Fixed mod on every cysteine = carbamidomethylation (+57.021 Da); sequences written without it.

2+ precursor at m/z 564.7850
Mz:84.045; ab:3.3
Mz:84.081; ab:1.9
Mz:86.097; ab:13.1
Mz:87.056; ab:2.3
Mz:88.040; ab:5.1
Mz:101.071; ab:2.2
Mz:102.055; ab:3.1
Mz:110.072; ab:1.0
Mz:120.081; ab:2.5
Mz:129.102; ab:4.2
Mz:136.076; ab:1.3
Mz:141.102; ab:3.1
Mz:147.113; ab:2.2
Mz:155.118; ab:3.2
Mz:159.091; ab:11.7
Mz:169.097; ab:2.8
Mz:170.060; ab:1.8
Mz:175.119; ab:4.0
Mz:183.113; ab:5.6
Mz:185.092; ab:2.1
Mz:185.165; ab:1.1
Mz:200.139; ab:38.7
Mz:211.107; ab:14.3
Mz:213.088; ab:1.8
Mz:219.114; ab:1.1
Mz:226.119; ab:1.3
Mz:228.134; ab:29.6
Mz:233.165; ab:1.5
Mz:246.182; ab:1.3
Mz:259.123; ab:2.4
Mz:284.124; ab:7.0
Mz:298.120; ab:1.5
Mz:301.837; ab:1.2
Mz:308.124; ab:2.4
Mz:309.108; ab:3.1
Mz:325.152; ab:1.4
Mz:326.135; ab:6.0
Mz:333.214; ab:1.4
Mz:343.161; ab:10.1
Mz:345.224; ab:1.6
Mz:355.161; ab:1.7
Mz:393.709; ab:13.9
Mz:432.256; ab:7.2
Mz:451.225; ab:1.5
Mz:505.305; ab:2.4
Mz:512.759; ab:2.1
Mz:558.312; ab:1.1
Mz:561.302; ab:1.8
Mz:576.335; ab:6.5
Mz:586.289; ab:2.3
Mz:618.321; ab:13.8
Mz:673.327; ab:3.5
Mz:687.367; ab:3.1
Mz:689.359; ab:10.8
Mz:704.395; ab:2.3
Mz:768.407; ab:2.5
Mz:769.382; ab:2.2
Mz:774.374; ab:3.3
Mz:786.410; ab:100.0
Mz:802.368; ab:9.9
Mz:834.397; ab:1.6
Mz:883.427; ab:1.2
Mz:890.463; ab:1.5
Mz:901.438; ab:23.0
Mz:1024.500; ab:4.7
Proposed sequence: NLDPAGESGIR (99%)
Precursor mass error: -1.5 ppm | From protein: Thioredoxin domain-containing protein (SMACR_05911, A0A8S9A200) | Residues: 114-124 | Termini: one end was not made by the enzyme | Order taken from the database: N1-L2, G9-I10
Peak labels: 84.045 [immonium E-H2O]; 86.097 [immonium L/I]; 87.056 [a(1)]; 88.040 [immonium D]; 102.055 [immonium E]; 141.102 [PA-CO internal]; 169.097 [PA internal]; 175.119 [y(1)]; 185.092 [DP-CO internal]; 200.139 [a(2)]; 211.107 [b(2)-NH3]; 213.088 [DP internal]; 226.119 [PAG internal]; 228.134 [b(2)]; 284.124 [DPA internal]; 325.152 [b(3)-H2O]; 326.135 [b(3)-NH3]; 343.161 [b(3)]; 345.224 [y(3)]; 355.161 [PAGE internal]; 393.709 [y(8)++]; 432.256 [y(4)]; 451.225 [y(9)++]; 561.302 [y(5)]; 618.321 [y(6)]; 689.359 [y(7)]; 768.407 [y(8)-H2O]; 769.382 [y(8)-NH3]; 786.410 [y(8)]; 883.427 [y(9)-H2O]; 901.438 [y(9)]

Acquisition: Taxon: Sordaria macrospora. Recorded for this sample: strain: R19027 (wild type); genotype: wild type; genome: PRJNA391581; material: mycelium; time: 7 days; medium: BMM liquid medium; method: trypsin digestion, pH 8. Digestion was done with trypsin.